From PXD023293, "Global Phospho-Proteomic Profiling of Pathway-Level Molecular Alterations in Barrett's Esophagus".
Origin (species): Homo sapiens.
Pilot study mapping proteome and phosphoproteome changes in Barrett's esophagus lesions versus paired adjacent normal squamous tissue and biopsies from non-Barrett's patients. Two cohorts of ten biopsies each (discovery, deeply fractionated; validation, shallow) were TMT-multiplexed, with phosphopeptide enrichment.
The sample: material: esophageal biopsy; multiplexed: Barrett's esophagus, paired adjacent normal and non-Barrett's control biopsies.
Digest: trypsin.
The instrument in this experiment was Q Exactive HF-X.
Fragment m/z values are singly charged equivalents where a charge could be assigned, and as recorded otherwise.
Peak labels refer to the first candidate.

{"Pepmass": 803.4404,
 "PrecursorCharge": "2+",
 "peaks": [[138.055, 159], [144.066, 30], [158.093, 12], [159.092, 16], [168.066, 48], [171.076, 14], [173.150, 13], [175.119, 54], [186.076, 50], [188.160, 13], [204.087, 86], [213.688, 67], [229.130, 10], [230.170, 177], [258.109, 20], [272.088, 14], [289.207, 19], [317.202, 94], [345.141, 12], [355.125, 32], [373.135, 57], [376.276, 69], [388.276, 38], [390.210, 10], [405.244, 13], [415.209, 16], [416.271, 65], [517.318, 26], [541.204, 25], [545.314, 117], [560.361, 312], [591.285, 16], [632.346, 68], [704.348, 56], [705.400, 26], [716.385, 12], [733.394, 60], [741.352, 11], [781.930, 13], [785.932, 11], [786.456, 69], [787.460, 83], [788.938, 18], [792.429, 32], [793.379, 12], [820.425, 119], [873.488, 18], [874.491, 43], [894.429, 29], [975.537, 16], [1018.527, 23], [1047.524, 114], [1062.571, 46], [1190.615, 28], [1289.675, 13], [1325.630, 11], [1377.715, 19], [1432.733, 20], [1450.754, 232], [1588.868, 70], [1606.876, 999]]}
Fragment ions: {"376.28": "y1 +K[+229.1629]", "560.36": "y3 +PS", "786.46": "y5 +PE", "873.49": "y6 +S", "1190.62": "y9 +EST", "1289.68": "y10 +V", "317.20": "b1 +[+229.1629]-S", "416.27": "b2 +V", "545.31": "b3 +E", "632.35": "b4 +S", "733.39": "b5 +T", "820.43": "b6 +S", "289.21": "a1", "388.28": "a2", "517.32": "a3", "705.40": "a5", "792.43": "a6", "230.17": "intact tag"}
Best hit: [+229.1629]-SVESTSPEPSK[+229.1629]
Certainty: 99%
Theoretical neutral mass: 1604.8663 Da; Precursor error: -0.0 ppm; Explained intensity: 34%; Source protein: Protein SON (SON, P18583); Residues: 278-288; Taxon: Homo sapiens; Observed mass: 1604.866 Da; Order taken from the database: P7-E8, P9-S10